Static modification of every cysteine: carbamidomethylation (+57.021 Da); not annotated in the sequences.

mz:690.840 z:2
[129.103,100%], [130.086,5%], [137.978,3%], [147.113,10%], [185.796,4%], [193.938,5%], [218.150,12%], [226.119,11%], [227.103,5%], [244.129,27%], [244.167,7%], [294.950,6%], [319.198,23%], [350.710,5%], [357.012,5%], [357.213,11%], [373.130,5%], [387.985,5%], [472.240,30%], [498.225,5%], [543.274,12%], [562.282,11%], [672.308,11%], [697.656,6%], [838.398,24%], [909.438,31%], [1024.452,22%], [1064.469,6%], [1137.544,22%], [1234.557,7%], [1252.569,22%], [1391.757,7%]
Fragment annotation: y_1 +K (147.113); y_2 +A (218.150); y_3 +T (319.198); y_5 +NE (562.282); y_7 +FE (838.398); y_8 +A (909.438); y_9 +D (1024.452); y_10 +L (1137.544); y_11 +D (1252.569); b_2 +KD (244.129); b_3 +L (357.213); b_4 +D (472.240); b_5 +A (543.274); b_11 (1234.557); y_1-18 (129.103); y_1-17 (130.086); b_2-18 (226.119); b_2-17 (227.103)
Suggested sequence: KDLDAFENETAK
Est. probability: 99%
Modified residues: none | Protein match: Chromodomain-helicase-DNA-binding protein 1-like (CHD1L, Q86WJ1) | Residues: 296-307 | Species: Homo sapiens

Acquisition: The material is from Homo sapiens. Tandem mass spectra were obtained by HCD.